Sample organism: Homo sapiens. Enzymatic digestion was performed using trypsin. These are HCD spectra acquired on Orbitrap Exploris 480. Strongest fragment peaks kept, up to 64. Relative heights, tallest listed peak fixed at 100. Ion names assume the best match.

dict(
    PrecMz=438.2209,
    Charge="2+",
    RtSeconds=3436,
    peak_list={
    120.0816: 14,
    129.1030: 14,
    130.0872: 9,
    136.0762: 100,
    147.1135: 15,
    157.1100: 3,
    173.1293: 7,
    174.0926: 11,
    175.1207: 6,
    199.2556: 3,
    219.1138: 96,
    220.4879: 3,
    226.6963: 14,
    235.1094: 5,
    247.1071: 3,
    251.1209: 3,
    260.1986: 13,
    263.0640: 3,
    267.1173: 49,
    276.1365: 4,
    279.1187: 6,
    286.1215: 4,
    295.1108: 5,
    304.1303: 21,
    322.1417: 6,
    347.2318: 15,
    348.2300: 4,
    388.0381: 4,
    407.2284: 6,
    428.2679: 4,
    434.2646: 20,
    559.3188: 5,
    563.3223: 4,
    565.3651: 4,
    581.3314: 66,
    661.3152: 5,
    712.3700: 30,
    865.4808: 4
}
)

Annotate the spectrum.
imm F at 120.0816, y1-H2O at 129.1030, y1-NH3 at 130.0872, imm Y at 136.0762, y1 at 147.1135, internal-FS at 235.1094, internal-MF-CO at 251.1209, y2 at 260.1986, a2 at 267.1173, internal-MF at 279.1187, b2 at 295.1108, internal-FSS-H2O at 304.1303, internal-FSS at 322.1417, y3 at 347.2318, y4 at 434.2646, y5-H2O at 563.3223, y5 at 581.3314, y6 at 712.3700

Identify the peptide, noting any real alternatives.
YMFSSLK (prob. 0.99)